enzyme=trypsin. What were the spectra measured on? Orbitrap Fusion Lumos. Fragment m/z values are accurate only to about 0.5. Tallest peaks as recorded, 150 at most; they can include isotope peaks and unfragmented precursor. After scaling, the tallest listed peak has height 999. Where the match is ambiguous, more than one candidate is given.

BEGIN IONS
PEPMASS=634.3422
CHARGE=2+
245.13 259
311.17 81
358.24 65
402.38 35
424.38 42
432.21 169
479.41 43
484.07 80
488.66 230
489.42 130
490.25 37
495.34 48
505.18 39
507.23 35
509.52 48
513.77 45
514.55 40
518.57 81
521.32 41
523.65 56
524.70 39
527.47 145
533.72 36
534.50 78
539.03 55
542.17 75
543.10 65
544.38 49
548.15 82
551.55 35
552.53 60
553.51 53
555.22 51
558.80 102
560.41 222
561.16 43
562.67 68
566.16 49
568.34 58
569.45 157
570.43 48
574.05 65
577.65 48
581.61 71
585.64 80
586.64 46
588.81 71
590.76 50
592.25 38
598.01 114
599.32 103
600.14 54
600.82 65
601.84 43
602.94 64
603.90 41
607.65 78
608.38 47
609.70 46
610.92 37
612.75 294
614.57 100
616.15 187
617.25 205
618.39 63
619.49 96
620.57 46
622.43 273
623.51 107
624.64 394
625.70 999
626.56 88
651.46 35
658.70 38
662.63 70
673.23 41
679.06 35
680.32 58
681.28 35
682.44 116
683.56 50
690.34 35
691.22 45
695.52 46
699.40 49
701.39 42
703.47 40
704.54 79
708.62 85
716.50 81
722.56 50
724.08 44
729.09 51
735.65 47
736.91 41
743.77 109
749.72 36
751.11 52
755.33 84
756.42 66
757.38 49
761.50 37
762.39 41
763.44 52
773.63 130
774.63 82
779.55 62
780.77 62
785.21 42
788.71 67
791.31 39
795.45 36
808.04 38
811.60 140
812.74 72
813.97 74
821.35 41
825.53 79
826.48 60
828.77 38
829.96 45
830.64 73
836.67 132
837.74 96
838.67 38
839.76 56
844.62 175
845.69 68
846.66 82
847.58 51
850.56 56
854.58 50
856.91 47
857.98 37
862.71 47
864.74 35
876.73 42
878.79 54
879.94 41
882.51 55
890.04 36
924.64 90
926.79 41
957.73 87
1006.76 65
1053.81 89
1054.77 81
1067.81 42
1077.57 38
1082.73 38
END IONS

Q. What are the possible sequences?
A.
1) YFIAGGVAGAVSR	99%

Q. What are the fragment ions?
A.
b2 311.17
b3 424.38
y4 432.21
b4 495.34
b5-H2O 534.50
y6 560.41
precursor-H2O^2 625.70
b7 708.62
y8 716.50
b8-H2O 761.50
y9 773.63
y9 13C 774.63
b8 779.55
b9 836.67
y10 844.62
y10 13C 845.69
y11 957.73

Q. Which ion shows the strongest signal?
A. The peak at m/z 625.70 is assigned to precursor-H2O^2, which represents the whole peptide after loss of water.

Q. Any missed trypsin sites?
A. There are none.

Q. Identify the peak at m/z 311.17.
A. m/z 311.17 is assigned as b2, that is, the first 2 residues (YF), charge 1+.